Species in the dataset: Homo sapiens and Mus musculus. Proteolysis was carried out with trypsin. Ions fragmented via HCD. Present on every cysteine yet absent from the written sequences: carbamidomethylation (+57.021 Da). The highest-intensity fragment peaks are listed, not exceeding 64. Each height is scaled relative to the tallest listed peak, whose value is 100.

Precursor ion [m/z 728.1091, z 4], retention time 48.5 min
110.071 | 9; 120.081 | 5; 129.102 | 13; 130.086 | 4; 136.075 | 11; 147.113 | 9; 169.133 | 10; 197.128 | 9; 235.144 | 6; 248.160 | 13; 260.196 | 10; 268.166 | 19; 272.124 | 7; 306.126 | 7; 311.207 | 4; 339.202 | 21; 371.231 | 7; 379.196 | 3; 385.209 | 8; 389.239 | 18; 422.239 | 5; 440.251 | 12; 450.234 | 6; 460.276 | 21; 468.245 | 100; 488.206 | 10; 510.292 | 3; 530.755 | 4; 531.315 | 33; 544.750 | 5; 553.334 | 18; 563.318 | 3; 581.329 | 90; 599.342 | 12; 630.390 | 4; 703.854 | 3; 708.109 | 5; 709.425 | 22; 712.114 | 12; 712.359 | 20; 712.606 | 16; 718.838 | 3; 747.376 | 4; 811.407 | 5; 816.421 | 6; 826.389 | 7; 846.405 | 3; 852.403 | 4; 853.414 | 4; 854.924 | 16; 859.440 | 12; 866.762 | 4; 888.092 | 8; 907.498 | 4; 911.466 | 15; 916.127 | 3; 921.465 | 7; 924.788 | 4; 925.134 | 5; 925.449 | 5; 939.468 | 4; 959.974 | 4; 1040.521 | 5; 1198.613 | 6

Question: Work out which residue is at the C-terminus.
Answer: The residue is lysine (K).

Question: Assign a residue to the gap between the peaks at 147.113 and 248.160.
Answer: The residue matching the gap of 101.047 is threonine (T), residue mass 101.048.

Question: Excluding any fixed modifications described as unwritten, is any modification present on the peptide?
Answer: Yes. Present: oxidation on M1.

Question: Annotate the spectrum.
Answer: y1 (147.113) | y2 (248.160) | y7 (907.498) | y9 (1198.613) | y12++ (747.376) | y13++ (811.407) | y14++ (854.924) | y15++ (911.466) | y20+++ (816.421) | y21+++ (859.440) | y22+++ (921.465) | b7++ (488.206) | b8++ (544.750) | b21+++ (888.092) | y1-H2O (129.102) | y1-NH3 (130.086) | y14-NH3++ (846.405) | a2 (306.126) | Imm-H (110.071) | Imm-F (120.081) | Imm-Y (136.075)

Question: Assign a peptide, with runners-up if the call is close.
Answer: M(ox)WENRQNLLSQSHAYQQFLRDTK
Estimated probability: 99%